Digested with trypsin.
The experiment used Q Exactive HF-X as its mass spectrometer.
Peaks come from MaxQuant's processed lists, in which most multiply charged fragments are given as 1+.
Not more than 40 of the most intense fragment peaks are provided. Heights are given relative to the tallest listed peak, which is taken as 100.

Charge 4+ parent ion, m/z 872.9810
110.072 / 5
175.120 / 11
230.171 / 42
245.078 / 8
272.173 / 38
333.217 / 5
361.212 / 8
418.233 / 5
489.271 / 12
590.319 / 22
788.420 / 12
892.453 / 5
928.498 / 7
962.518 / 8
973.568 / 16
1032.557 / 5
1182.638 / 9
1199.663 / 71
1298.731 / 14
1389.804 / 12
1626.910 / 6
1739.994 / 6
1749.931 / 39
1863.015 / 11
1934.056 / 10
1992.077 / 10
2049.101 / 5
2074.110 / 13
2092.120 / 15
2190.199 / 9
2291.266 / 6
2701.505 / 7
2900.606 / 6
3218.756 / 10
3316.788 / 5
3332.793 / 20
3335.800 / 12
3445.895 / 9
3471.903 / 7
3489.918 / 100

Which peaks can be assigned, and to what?
175.120  y1
272.173  y2
973.568  y6
1199.663  y8
1298.731  y9
1626.910  y13
1739.994  y14
2701.505  y21
361.212  b1
418.233  b2
489.271  b3
590.319  b4
788.420  b6
1389.804  b9
1749.931  b13
1863.015  b14
1934.056  b15
2092.120  b17
1182.638  y8-17
2074.110  b17-18
333.217  a1
928.498  int PETNK[+229.1629]E
230.171  whole tag

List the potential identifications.
1) [+229.1629]-MGATPTPFK[+229.1629]STGDIAGTVVPETNK[+229.1629]EPR - 0.99